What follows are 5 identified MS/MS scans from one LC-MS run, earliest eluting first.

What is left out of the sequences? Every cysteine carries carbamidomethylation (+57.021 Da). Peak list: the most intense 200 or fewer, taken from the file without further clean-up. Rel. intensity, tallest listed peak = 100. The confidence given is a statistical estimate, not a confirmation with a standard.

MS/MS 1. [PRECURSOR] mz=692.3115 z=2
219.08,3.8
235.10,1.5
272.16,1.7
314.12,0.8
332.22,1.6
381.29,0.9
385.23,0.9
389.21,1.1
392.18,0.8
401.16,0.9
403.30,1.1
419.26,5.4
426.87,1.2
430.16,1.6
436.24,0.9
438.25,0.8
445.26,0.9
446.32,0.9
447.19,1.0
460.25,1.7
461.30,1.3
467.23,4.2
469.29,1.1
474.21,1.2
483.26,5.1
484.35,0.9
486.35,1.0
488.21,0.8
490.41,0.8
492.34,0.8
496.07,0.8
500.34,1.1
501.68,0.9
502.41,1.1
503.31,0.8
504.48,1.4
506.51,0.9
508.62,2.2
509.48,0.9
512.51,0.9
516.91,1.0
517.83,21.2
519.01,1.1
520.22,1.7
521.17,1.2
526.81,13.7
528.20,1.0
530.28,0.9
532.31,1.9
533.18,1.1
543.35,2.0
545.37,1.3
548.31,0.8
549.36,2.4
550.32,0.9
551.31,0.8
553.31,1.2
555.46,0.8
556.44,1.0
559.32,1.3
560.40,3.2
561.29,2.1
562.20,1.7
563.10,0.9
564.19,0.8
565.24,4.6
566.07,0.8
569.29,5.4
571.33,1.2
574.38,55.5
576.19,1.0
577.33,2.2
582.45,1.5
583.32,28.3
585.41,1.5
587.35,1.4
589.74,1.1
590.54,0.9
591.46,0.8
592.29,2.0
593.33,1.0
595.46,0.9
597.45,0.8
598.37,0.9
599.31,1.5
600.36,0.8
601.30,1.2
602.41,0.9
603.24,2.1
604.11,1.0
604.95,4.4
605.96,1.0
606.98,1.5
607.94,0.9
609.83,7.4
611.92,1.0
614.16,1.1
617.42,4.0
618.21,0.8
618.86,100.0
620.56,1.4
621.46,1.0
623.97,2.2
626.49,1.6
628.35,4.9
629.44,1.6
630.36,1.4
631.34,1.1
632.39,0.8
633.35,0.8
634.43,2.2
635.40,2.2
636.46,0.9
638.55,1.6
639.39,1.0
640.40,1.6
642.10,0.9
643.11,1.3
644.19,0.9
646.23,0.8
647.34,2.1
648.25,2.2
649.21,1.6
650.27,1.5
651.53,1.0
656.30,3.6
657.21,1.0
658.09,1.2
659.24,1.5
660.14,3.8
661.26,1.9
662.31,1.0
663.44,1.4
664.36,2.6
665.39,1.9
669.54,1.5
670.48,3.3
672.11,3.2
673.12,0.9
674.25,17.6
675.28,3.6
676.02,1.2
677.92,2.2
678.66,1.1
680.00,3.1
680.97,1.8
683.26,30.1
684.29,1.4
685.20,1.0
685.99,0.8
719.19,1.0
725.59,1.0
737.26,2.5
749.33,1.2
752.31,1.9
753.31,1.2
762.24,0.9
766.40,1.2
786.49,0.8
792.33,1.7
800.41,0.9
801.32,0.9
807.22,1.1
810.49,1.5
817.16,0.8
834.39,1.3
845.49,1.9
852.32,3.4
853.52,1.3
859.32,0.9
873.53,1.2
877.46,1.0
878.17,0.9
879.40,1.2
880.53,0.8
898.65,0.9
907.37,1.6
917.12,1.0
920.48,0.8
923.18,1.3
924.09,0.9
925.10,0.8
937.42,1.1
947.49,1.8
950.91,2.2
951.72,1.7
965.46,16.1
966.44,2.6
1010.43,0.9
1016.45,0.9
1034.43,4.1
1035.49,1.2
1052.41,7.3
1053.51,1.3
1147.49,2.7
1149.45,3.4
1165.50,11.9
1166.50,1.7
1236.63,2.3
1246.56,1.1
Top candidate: HPSHDYDISLAE 0.99
Theoretical neutral mass: 1382.6103 Da | Precursor error: -1.3 ppm | Backbone bonds with an ion: 7 of 11 | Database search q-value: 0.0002 | Termini: one end was not made by the enzyme
Fragment annotation: 219.08 is y2; 419.26 is y4; 517.83 is b9-H2O++; 526.81 is b9++; 574.38 is b5 or b10-H2O++; 583.32 is b10++; 618.86 is b11++; 647.34 is y6; 683.26 is parent-H2O++; 737.26 is b6; 852.32 is b7; 965.46 is b8; 966.44 is b8 isotope; 1034.43 is b9-H2O; 1035.49 is b9-H2O isotope; 1052.41 is b9; 1053.51 is b9 isotope; 1147.49 is b10-H2O; 1149.45 is y10; 1165.50 is b10; 1166.50 is b10 isotope; 1236.63 is b11

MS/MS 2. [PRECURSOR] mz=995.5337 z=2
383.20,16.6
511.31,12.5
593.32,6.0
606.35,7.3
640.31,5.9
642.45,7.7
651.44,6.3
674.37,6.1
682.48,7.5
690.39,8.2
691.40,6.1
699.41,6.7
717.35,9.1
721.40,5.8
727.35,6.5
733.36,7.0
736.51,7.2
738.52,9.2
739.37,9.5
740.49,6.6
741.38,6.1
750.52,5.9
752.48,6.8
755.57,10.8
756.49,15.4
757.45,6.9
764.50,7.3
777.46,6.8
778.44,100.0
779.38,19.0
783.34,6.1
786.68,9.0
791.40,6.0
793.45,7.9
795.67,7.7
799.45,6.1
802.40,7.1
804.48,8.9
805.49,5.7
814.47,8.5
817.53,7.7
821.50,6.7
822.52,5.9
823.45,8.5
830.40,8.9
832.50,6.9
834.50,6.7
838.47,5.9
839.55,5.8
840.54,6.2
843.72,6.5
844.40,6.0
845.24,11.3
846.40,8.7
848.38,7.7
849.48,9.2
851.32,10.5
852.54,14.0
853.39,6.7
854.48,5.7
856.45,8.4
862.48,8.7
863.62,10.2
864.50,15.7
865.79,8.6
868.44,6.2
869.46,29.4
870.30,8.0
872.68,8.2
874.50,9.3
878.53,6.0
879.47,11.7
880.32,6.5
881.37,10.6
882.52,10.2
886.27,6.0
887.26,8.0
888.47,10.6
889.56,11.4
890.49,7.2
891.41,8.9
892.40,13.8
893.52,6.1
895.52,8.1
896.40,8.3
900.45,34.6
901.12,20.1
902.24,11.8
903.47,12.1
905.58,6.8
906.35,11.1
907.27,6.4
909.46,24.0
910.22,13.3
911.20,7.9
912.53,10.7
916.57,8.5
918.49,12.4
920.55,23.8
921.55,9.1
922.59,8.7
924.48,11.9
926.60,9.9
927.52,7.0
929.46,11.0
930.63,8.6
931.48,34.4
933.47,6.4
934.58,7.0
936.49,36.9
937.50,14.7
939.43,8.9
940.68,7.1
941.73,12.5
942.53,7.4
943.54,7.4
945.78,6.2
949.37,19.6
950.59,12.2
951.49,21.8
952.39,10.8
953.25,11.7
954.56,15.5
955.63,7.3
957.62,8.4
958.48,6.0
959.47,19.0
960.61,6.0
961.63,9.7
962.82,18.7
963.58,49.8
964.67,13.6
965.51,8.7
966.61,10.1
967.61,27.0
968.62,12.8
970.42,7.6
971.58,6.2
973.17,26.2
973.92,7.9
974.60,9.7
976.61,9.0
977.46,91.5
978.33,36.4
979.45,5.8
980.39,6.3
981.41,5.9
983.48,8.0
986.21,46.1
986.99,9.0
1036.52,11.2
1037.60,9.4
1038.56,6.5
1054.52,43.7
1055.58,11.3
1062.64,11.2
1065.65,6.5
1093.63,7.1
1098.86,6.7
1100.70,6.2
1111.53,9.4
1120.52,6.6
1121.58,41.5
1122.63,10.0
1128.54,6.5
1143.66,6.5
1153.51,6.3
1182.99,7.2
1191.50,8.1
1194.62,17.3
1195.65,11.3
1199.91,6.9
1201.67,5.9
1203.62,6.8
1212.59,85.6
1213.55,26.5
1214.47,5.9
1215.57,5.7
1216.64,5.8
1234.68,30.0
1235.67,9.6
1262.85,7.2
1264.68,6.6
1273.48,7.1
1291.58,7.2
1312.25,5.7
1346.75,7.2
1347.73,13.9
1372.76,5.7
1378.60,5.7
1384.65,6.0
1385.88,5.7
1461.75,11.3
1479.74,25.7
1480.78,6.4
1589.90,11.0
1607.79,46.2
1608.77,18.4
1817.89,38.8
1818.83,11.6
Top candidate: LQGQESILGQGTPGLQPLPG 0.99
Theoretical neutral mass: 1989.0531 Da | Precursor error: -0.1 ppm | Backbone bonds with an ion: 10 of 19 | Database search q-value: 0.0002 | Termini: one end was not made by the enzyme
Fragment annotation: 383.20 is y4; 511.31 is y5; 606.35 is y6-H2O; 739.37 is b7-NH3; 756.49 is b7; 757.45 is b7 isotope; 778.44 is y8; 779.38 is y8 isotope; 862.48 is y9-NH3; 869.46 is b8; 870.30 is b8 isotope; 879.47 is y9; 880.32 is y9 isotope; 909.46 is b9-NH3; 918.49 is y10-H2O; 926.60 is b9; 927.52 is b9 isotope; 936.49 is y10; 937.50 is y10 isotope; 986.21 is parent-H2O++; 1036.52 is b10-H2O; 1054.52 is b10; 1055.58 is b10 isotope; 1093.63 is b11-H2O; 1111.53 is b11; 1121.58 is y12; 1122.63 is y12 isotope; 1194.62 is b12-H2O; 1195.65 is b12-H2O isotope; 1212.59 is b12; 1213.55 is b12 isotope; 1216.64 is y13-H2O; 1234.68 is y13; 1235.67 is y13 isotope; 1291.58 is b13-H2O; 1347.73 is y14; 1461.75 is b15-H2O; 1479.74 is b15; 1480.78 is b15 isotope; 1589.90 is b16-H2O; 1607.79 is b16; 1608.77 is b16 isotope; 1817.89 is b18; 1818.83 is b18 isotope

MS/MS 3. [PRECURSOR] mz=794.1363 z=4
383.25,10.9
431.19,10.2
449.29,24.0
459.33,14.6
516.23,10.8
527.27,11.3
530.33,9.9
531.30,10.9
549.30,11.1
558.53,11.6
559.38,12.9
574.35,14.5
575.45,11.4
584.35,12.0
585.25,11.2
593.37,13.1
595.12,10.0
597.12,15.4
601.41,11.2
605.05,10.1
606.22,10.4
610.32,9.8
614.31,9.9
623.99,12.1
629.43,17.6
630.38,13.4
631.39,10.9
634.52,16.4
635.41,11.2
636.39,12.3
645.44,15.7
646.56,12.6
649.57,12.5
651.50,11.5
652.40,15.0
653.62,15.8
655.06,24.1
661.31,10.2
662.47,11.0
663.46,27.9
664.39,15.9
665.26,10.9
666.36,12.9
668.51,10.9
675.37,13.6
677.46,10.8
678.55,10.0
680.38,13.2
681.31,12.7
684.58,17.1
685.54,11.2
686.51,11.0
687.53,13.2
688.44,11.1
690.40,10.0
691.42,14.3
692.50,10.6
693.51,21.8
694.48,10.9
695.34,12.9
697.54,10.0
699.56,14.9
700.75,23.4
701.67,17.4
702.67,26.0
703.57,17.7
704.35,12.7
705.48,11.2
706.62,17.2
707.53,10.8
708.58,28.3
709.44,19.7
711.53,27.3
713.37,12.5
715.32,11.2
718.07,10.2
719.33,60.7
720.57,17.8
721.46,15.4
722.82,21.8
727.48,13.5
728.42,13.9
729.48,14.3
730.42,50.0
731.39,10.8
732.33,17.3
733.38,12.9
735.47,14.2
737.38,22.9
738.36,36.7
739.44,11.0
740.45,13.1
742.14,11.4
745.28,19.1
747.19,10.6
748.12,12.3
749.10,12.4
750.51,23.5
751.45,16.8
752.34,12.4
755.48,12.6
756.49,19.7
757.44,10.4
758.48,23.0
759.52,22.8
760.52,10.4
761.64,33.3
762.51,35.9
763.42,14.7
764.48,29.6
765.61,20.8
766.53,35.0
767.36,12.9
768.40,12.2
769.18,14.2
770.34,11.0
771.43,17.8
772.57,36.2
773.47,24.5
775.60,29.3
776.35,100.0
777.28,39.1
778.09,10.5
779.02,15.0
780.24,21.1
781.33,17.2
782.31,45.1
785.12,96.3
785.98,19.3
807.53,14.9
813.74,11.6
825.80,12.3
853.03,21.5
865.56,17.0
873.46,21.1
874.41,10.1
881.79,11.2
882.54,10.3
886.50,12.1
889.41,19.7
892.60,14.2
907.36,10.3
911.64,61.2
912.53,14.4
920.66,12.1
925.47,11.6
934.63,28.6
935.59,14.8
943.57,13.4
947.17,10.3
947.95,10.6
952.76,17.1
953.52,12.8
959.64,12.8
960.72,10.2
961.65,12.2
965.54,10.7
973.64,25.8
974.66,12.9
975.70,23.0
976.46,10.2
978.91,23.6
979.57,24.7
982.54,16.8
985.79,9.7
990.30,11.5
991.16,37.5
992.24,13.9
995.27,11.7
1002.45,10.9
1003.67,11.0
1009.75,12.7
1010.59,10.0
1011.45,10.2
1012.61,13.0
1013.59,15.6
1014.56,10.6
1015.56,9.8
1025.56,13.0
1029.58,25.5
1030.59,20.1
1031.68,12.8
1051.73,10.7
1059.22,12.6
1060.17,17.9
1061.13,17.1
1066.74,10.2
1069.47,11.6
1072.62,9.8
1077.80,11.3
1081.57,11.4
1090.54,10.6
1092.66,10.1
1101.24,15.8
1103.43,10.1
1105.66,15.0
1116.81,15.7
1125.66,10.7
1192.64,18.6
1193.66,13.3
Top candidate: THVRTQNSENTFECYLYGVDFLTLHK as its M+1 isotope 0.98
Theoretical neutral mass: 3171.5084 Da | Backbone bonds with an ion: 5 of 25 | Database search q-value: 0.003
Fragment annotation: 758.48 is y6; 772.57 is b13++; 873.46 is y7; 874.41 is y7 isotope; 991.16 is b16++; 1029.58 is y9; 1030.59 is y9 isotope; 1192.64 is y10; 1193.66 is y10 isotope

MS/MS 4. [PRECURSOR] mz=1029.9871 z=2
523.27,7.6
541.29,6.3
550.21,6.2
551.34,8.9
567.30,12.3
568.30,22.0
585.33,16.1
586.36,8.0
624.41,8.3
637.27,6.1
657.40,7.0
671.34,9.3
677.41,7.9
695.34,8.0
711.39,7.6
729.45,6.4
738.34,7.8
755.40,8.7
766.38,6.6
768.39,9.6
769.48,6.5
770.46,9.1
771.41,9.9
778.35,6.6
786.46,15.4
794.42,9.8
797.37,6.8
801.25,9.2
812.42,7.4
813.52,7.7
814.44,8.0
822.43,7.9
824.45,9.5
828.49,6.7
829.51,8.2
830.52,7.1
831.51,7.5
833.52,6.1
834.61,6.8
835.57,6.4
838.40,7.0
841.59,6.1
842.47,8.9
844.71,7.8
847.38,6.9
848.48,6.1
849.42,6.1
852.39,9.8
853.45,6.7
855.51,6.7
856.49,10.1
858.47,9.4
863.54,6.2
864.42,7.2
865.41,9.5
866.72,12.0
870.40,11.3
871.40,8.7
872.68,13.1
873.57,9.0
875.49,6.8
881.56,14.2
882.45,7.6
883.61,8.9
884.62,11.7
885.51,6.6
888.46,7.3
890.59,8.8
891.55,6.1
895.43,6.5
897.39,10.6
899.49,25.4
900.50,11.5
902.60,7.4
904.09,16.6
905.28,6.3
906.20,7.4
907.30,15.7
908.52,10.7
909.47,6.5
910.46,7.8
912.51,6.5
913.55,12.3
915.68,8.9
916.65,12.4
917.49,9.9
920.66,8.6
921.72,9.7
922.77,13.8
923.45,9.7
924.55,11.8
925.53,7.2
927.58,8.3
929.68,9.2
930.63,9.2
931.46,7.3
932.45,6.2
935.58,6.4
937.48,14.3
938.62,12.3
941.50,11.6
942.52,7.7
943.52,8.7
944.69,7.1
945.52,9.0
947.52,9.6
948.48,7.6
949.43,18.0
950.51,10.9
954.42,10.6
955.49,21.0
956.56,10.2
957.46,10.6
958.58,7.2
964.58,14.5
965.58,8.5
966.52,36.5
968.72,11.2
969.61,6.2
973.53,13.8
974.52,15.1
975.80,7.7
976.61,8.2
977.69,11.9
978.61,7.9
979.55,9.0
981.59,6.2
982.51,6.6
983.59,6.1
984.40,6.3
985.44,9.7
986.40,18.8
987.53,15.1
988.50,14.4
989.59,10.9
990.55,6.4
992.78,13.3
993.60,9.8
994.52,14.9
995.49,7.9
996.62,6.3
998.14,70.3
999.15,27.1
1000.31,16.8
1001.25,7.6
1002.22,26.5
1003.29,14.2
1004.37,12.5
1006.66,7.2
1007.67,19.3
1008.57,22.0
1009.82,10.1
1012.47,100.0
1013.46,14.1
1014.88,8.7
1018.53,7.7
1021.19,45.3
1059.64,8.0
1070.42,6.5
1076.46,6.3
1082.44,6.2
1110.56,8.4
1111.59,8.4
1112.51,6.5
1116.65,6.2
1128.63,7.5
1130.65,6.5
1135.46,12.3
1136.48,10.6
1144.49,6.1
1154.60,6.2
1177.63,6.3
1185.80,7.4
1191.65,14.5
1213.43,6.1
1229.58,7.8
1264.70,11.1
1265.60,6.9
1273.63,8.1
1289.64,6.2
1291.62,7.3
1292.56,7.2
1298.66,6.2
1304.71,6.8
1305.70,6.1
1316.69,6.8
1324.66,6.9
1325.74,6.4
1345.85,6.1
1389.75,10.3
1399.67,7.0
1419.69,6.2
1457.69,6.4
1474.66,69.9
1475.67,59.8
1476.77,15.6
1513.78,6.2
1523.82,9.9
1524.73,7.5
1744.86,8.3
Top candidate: NTVGNVPLEWYDDFPHVG 0.90
Theoretical neutral mass: 2057.9483 Da | Precursor error: +5.5 ppm | Backbone bonds with an ion: 7 of 17 | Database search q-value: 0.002 | Termini: one end was not made by the enzyme
Fragment annotation: 567.30 is b6-H2O; 568.30 is b6-NH3 or y9++; 585.33 is b6; 586.36 is b6 isotope; 671.34 is y6; 768.39 is y7-H2O; 786.46 is y7; 924.55 is b9; 925.53 is b9 isotope; 949.43 is y8; 950.51 is y8 isotope; 1021.19 is parent-H2O++; 1110.56 is b10; 1135.46 is y9; 1136.48 is y9 isotope; 1264.70 is y10; 1265.60 is y10 isotope; 1273.63 is b11; 1474.66 is y12; 1475.67 is y12 isotope; 1744.86 is y15

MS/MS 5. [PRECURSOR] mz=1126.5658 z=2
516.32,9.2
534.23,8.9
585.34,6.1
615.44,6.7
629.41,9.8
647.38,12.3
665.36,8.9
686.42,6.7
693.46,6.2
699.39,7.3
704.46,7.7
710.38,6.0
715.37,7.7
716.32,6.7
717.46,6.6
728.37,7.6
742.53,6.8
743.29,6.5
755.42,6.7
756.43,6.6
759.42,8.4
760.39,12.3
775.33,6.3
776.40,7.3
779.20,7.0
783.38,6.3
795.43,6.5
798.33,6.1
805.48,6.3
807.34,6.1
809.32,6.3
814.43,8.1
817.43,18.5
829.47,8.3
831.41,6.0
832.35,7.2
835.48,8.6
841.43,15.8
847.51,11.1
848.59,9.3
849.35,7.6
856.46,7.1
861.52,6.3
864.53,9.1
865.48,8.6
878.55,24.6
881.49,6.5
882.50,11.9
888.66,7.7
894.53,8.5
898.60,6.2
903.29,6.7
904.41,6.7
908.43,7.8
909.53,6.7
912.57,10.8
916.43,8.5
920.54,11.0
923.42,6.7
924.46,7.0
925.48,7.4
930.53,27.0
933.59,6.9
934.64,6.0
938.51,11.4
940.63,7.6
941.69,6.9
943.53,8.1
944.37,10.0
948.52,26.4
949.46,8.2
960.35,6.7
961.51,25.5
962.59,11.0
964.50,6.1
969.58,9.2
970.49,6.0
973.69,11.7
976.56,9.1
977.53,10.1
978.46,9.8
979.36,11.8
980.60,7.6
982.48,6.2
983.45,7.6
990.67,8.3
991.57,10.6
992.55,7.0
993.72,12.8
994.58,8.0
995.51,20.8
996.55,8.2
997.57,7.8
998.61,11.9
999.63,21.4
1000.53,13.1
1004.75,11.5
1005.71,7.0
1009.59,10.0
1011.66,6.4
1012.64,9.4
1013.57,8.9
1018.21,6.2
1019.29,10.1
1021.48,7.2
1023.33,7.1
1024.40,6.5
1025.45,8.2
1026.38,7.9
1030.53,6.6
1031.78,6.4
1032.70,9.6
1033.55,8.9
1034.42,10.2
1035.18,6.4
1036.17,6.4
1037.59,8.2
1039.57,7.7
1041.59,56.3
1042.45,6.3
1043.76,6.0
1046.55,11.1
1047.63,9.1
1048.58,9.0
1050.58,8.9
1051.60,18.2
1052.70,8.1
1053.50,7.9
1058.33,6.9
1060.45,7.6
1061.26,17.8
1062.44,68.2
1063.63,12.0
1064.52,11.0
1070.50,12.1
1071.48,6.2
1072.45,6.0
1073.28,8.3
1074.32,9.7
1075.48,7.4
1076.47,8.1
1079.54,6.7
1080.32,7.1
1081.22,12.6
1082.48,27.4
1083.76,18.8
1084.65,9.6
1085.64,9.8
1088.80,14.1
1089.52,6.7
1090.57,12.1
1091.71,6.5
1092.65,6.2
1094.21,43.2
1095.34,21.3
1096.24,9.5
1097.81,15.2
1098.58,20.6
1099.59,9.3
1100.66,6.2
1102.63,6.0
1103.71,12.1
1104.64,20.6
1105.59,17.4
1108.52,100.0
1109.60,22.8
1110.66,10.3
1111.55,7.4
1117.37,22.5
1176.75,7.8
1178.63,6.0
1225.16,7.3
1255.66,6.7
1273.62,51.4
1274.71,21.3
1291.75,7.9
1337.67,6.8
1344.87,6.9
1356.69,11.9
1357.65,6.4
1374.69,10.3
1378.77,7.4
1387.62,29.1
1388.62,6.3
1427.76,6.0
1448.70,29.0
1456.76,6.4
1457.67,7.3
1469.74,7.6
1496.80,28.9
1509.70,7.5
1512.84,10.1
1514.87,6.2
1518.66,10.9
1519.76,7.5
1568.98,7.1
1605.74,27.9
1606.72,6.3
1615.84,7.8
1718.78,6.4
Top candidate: VGLYTISMNPANIYQFAVGGH 0.99
Theoretical neutral mass: 2251.1096 Da | Precursor error: +3.3 ppm | Backbone bonds with an ion: 9 of 20 | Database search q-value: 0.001 | Termini: one end was not made by the enzyme
Fragment annotation: 516.32 is b5-H2O; 534.23 is b5; 629.41 is b6-H2O; 647.38 is b6; 715.37 is y7; 847.51 is b8-H2O; 878.55 is y8; 961.51 is b9-H2O; 979.36 is b9; 991.57 is y9; 992.55 is y9 isotope; 1076.47 is b10; 1273.62 is y12; 1274.71 is y12 isotope; 1356.69 is b13-H2O; 1374.69 is b13; 1387.62 is y13; 1388.62 is y13 isotope; 1518.66 is y14; 1605.74 is y15; 1606.72 is y15 isotope; 1718.78 is y16

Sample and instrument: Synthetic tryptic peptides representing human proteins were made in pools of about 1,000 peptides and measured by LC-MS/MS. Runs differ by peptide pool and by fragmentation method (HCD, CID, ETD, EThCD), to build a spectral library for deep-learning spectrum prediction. Sample conditions: run type: standard; material: synthetic tryptic peptide pool. Tandem mass spectra were obtained on Orbitrap Fusion ETD by means of CID fragmentation. Low-resolution MS/MS; allow 0.5 m/z on fragment masses. Sample: chemically synthesised peptides.